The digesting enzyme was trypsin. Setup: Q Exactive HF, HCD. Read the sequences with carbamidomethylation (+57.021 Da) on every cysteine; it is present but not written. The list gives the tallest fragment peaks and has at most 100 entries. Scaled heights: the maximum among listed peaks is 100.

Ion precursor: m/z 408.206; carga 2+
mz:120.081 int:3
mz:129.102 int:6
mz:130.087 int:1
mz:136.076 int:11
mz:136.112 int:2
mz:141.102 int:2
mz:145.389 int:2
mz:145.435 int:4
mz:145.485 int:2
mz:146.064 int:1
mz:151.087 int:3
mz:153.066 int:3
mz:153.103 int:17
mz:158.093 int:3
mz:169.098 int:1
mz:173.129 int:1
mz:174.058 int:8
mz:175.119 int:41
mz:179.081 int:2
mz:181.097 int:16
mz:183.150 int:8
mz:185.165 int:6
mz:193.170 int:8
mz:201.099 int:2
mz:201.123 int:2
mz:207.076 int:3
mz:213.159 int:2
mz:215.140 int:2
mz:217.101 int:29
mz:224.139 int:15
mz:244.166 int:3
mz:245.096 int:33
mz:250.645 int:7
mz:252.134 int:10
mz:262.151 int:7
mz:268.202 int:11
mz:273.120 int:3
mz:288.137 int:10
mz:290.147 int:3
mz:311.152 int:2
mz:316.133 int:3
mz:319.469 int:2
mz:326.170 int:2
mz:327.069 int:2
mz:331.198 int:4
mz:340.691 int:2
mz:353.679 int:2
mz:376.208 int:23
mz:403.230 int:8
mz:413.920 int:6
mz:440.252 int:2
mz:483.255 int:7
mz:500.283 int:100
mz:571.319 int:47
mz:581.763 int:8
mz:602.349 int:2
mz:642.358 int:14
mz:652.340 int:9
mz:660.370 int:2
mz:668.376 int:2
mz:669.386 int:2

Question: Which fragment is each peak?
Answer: {"175.119": "y1+ +R", "500.283": "y4+ +DIP", "250.645": "y4++", "571.319": "y5+ +A", "642.358": "y6+ +A", "174.058": "b1+ +[Acetyl]-M", "245.096": "b2+ +A", "316.133": "b3+ +A", "158.093": "y1-NH3+", "483.255": "y4-NH3+", "146.064": "a1+", "217.101": "a2+", "288.137": "a3+", "326.170": "int. DIP"}

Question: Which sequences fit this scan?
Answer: [Acetyl]-MAADIPR
ID confidence: fairly confident, 85%
Also possible: something else [doubtful, 15%]